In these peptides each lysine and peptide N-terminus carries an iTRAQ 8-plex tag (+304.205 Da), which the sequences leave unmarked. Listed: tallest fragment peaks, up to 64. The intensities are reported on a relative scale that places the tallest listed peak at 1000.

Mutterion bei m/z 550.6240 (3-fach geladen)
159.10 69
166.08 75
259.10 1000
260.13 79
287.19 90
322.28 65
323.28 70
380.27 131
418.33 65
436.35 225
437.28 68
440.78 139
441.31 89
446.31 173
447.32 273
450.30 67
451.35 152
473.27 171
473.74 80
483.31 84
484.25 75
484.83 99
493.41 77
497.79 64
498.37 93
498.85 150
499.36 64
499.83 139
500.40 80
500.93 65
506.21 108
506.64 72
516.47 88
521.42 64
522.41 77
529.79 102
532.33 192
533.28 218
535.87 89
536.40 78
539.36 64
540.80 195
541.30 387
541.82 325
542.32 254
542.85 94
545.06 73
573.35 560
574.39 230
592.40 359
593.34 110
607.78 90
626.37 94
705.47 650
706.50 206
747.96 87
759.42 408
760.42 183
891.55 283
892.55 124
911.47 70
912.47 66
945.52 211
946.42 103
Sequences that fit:
- TWLWWHNFR 0.99
Formula: C75[13C]7H108N21[15N]O15
Mass error: -4.1 ppm
Matched intensity: 43%
Residues the ladder does not order: T1-W2, F8-R9
Ions assigned: 159.10 = immonium W, 287.19 = y4++, 322.28 = y2+, 380.27 = y5++, 418.33 = y3-H2O+, 436.35 = y3+, 446.31 = b4++, 473.27 = y6++, 529.79 = y7++, 539.36 = b5++, 573.35 = y4+, 592.40 = b2+, 593.34 = b2+ M+1, 607.78 = b6++, 705.47 = b3+, 706.50 = b3+ M+1, 759.42 = y5+, 760.42 = y5+ M+1, 891.55 = b4+, 892.55 = b4+ M+1, 945.52 = y6+, 946.42 = y6+ M+1

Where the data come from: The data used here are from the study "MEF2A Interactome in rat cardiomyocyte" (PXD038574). Sample origin: Rattus norvegicus. Proteolysis was carried out with trypsin. How were the spectra acquired? On Orbitrap Fusion, using CID. Fragment tolerance: 0.5 m/z.